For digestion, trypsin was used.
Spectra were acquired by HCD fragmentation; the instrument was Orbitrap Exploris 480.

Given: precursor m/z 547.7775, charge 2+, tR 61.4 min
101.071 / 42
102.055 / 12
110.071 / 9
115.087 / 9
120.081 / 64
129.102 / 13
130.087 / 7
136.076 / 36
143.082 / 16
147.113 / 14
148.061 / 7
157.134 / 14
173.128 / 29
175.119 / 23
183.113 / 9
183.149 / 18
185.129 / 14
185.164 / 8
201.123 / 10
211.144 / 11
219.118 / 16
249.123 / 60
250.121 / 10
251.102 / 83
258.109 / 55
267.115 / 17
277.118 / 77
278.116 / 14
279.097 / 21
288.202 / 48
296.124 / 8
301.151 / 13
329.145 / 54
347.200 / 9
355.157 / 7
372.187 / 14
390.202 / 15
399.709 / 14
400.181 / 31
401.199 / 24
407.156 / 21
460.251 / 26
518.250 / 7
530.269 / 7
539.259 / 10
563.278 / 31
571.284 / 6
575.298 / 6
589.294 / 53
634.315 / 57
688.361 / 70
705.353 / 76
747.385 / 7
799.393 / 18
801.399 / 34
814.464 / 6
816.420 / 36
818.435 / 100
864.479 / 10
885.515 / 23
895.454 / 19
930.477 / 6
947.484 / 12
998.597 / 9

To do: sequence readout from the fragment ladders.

The precursor ion at m/z 547.7775 carries charge 2+, so its neutral mass is 1093.540 Da.

y series (read from the C-terminus; start 19.018, water plus a proton):
y1 175.119: +156.101 = R
y3 347.200: +172.081 = possibly A + T (order not shown)
y5 563.278: +216.078 = possibly D + T, or E + S (order not shown)
y6 634.315: +71.037 = A
y7 705.353: +71.038 = A
y8 818.435: +113.082 = L/I
y9 947.484: +129.049 = E
Interval from the last y ion to the full peptide (MH+): 147.06 = F

Stepping through the b ions from the N-terminus, beginning from a proton (1.007):
b2 277.118: +276.111 = possibly E + F (order not shown)
b3 390.202: +113.084 = L/I

From these steps alone: FELAA[216.078][172.081]R. I and L are not distinguished.

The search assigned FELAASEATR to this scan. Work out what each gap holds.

SE weighs 216.075, for the gap of 216.078.
AT weighs 172.085, for the gap of 172.081.
The peptide's calculated mass is 1093.540 Da.

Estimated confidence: confident
Peak labels: y8 818.435 | b2 277.118 | y7 705.353 | F immonium 120.081 | a2 249.123 | y6 634.315 | y5 563.278 | y1 175.119 | b3 390.202 | b3-H2O 372.187 | E immonium 102.055 | y9 947.484 | prec-NH3(2+) 539.259 | y3 347.200